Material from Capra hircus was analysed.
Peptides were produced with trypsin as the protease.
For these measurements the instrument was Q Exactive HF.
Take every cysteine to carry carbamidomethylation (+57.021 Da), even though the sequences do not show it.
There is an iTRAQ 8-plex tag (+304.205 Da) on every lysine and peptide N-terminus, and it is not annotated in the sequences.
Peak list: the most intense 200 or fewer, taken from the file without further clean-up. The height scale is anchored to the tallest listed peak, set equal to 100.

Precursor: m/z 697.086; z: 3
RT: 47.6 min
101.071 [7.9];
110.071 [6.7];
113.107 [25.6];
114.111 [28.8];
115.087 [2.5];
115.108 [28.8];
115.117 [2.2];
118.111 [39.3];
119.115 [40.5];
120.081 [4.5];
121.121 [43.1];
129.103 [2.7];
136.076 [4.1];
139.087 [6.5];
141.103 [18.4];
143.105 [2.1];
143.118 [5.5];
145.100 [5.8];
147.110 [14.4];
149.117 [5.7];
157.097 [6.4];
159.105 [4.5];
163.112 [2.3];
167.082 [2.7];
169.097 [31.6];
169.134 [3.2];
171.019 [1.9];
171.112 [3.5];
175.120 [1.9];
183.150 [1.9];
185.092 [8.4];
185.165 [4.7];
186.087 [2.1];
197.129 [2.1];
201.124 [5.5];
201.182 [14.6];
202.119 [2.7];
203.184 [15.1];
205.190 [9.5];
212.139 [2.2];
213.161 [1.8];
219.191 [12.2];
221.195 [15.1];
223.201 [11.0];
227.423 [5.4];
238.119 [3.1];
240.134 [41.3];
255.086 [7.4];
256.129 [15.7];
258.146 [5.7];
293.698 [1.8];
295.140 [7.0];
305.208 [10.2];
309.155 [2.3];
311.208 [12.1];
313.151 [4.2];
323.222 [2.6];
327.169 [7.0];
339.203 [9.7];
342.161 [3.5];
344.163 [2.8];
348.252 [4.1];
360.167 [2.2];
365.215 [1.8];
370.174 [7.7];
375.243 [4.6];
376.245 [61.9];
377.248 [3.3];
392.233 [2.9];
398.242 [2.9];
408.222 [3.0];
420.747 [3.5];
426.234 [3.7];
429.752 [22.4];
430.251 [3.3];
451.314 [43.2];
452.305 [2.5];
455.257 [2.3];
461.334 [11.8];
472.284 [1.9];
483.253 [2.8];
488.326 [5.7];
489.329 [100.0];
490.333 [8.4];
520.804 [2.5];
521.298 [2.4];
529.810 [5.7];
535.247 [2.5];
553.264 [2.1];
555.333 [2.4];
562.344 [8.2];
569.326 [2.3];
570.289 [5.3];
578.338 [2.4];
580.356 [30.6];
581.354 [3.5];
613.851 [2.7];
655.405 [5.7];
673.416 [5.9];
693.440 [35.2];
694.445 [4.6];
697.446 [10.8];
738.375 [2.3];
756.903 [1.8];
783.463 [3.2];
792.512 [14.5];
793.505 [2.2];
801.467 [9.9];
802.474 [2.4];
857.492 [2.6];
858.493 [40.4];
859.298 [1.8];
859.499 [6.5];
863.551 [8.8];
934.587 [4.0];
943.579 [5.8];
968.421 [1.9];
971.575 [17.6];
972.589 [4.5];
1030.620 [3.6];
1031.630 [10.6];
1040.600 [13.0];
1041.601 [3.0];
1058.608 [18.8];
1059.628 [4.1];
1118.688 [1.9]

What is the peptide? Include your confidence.
ALPSQGLSPAAVLEK (99%)

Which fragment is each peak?
489.329 b2, 376.245 b1, 451.314 y1, 121.121 tag reporter, 240.134 internal PAA, 119.115 tag reporter, 858.493 b6, 118.111 tag reporter, 693.440 y3, 169.097 internal PA, 580.356 y2, 115.108 tag reporter, 114.111 tag reporter, 113.107 tag reporter, 1058.608 b8, 971.575 b7, 256.129 internal SPA, 792.512 y4, 1040.600 b8-H2O, 461.334 a2, 1031.630 y7, 305.208 intact tag, 801.467 b5, 339.203 internal PAAV, 863.551 y5, 490.333 b2 iso1, 185.092 internal PS, 562.344 y2-H2O, 101.071 imm Q, 295.140 internal PSQ-H2O, 859.499 b6 iso1, 157.097 internal PS-CO, 673.416 b4, 943.579 a7, 655.405 b4-H2O, 143.118 internal GL-CO, 694.445 y3 iso1, 313.151 internal PSQ, 348.252 a1, 934.587 y6, 426.234 internal LPSQ, 581.354 y2 iso1, 171.112 internal GL, 377.248 b1 iso1, 783.463 b5-H2O, 238.119 internal SPA-H2O, 1041.601 b8-H2O iso1, 483.253 internal PSQGL, 167.082 internal PS-H2O, 857.492 y14²⁺, 802.474 b5 iso1, 115.117 tag reporter, 186.087 internal QG

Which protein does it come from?
Sphingosine-1-phosphate lyase 1 (SGPL1, G1DG54), residues 115 to 129.

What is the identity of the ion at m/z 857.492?
The ion y14²⁺ accounts for m/z 857.492: the last 14 residues (LPSQGLSPAAVLEK), charge 2+.